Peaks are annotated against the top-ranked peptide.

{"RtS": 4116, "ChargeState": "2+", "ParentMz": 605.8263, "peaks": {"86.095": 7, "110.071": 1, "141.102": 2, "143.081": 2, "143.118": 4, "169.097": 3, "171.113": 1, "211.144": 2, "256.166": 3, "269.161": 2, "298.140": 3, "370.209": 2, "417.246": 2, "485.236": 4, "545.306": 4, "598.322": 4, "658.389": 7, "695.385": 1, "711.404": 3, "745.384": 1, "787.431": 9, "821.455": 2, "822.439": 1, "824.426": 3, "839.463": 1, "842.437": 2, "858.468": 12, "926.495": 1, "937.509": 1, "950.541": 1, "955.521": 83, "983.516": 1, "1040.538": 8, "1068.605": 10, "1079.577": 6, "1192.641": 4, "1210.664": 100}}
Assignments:
L/I immonium: 86.095
H immonium: 110.071
a2: 143.118
b2: 171.113
y2: 269.161
y3: 370.209
y4: 485.236
y5: 598.322
y6: 711.404
y7-H2O: 821.455
y7-NH3: 822.439
y7: 839.463
y8: 926.495
y9: 983.516
y10: 1040.538
Leading candidate: GLGGSQLIDTHL
Reliability: 99%
Other possibilities: none in contention
PTMs: none; Monoisotopic mass: 1209.6354 Da; Precursor mass error: +2.2 ppm; Backbone bonds with an ion: 9 of 11; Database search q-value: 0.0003; Organism: Homo sapiens
Another precursor seems to contribute: AALPAELQREL/2 at m/z 605.84, with b2 143.081, b3 256.166, y3 417.246, y4 545.306, y5 658.389, y6 787.431, y7 858.468, b9 950.541, y8 955.521, y9 1068.605

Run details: Sample species: Homo sapiens. Sample conditions: run type: fraction series; strain: SK-N-MC expressing HLA-A*02:01; material: cells; health: Ewing sarcoma; treatment: untreated; extract: HLA class I peptides (bb7.2 immunoprecipitation); fraction: 3. Prep note: protease digestion skipped. The instrument in this experiment was Orbitrap Fusion.